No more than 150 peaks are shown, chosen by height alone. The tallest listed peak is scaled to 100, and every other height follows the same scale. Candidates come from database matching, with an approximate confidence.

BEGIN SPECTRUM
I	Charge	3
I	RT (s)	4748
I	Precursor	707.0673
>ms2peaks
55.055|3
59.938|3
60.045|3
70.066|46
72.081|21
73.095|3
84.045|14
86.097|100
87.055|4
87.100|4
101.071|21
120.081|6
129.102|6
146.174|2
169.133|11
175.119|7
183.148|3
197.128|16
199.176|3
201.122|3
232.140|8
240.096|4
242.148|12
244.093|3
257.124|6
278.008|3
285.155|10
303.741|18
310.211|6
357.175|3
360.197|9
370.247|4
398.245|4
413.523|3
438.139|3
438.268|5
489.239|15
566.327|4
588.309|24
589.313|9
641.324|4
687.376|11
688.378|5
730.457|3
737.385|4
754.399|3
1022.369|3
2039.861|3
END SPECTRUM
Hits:
1) IGNIQDILPVLQQVVEQGR, probability 0.99
Calculated mass: 2118.1797 Da; Explained intensity: 83%; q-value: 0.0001; Precursor neutral mass: 2118.180 Da; Residues the ladder does not order: I1-N3, I4-D6, L8-Q13
Fragment matches:
70.066 imm. P
72.081 imm. V
84.045 imm. E-H2O
86.097 imm. L/I
87.055 imm. N
87.100 imm. L/I+i
101.071 imm. Q
169.133 PV-CO internal
175.119 y1
197.128 PV internal
232.140 y2
242.148 IQ internal
244.093 QD internal
257.124 QQ internal
285.155 b3
310.211 LPV internal
357.175 IQD internal
360.197 y3
438.268 PVLQ internal
489.239 y4
566.327 PVLQQ internal
588.309 y5
589.313 y5+i
641.324 b6
687.376 y6
688.378 y6+i
737.385 b7-NH3
754.399 b7

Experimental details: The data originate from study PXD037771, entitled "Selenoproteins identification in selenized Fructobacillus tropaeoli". In terms of species, the sample is from Fructobacillus tropaeoli. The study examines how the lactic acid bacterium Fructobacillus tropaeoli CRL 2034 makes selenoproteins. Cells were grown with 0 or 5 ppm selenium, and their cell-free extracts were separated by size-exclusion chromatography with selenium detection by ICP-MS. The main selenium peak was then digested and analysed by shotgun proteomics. Conditions of this sample: strain: CRL 2034; material: cell-free extract; medium: MRSf; time: 24 h growth; extract: size-exclusion chromatography selenium peak fraction, trypsin digest. Enzyme used for proteolysis: trypsin. Acquisition details: instrument Q Exactive HF, fragmentation HCD.